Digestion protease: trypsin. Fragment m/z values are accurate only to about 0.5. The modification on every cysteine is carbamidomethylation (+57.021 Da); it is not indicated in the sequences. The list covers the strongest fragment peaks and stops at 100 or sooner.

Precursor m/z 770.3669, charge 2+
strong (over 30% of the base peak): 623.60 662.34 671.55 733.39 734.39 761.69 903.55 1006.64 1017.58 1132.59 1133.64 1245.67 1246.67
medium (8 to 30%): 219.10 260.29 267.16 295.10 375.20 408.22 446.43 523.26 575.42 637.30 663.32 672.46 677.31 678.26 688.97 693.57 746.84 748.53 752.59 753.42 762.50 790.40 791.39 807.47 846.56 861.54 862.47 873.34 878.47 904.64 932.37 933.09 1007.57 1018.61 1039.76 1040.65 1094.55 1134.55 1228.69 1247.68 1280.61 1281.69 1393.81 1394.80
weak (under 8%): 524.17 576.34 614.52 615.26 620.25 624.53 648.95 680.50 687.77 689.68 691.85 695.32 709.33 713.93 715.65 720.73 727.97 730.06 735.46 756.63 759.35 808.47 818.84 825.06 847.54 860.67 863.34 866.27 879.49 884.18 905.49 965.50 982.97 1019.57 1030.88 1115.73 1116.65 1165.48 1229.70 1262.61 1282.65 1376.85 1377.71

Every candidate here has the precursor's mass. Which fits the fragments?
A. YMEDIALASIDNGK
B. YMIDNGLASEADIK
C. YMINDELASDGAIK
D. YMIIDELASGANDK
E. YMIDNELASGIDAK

Answer: B
Matching b and y ions: 7 for A, 25 for B, 14 for C, 12 for D and 15 for E.

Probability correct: 0.99
Labelled peaks: 260.29 is y2; 267.16 is a2; 295.10 is b2; 375.20 is y3; 408.22 is b3; 446.43 is y4; 523.26 is b4; 524.17 is b4 isotope; 575.42 is y5; 576.34 is y5 isotope; 620.25 is b5-NH3; 623.60 is y12++; 637.30 is b5; 662.34 is y6; 663.32 is y6 isotope; 677.31 is b6-NH3; 678.26 is b6-NH3 isotope; 688.97 is y13++; 733.39 is y7; 734.39 is y7 isotope; 761.69 is parent-H2O++; 790.40 is b7-NH3; 791.39 is b7-NH3 isotope; 807.47 is b7; 808.47 is b7 isotope; 846.56 is y8; 847.54 is y8 isotope; 878.47 is b8; 879.49 is b8 isotope; 903.55 is y9; 904.64 is y9 isotope; 965.50 is b9; 1017.58 is y10; 1018.61 is y10 isotope; 1094.55 is b10; 1132.59 is y11; 1133.64 is y11 isotope; 1165.48 is b11; 1228.69 is y12-NH3; 1229.70 is y12-NH3 isotope; 1245.67 is y12; 1262.61 is b12-H2O; 1280.61 is b12; 1281.69 is b12 isotope; 1376.85 is y13; 1377.71 is y13 isotope; 1393.81 is b13; 1394.80 is b13 isotope